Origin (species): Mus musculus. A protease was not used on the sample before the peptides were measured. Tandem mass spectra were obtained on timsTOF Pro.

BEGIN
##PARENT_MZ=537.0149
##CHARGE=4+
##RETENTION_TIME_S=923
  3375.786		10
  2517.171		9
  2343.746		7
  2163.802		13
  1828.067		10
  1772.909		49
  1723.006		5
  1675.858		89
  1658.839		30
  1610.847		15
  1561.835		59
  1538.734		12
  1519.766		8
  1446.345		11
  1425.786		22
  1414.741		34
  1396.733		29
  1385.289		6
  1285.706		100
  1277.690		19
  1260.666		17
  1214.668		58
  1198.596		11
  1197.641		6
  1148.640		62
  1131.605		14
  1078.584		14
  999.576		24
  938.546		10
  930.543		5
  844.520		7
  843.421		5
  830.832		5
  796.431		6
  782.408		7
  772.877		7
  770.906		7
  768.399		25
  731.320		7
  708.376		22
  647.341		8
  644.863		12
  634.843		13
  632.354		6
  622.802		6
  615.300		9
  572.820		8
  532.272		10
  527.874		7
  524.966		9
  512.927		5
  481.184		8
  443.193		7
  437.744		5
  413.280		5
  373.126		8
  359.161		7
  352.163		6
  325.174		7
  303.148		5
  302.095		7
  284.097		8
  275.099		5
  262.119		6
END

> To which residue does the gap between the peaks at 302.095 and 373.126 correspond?
That is a gap of 71.031, so it matches alanine (A) (residue mass 71.037).

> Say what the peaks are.
262.12 NF internal; 302.10 b(3); 303.15 y(2); 373.13 b(4); 634.84 y(11)-17^2; 999.58 y(8); 1197.64 y(10)-17; 1214.67 y(10); 1285.71 y(11); 1396.73 y(12)-18; 1414.74 y(12); 1561.84 y(13); 1658.84 y(14)-17; 1675.86 y(14); 1772.91 y(15)

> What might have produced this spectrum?
#1 GDEAPNFEANTTIGRIRFH [0.99]

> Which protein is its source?
Peroxiredoxin-6 (Prdx6, O08709), residues 8 to 26.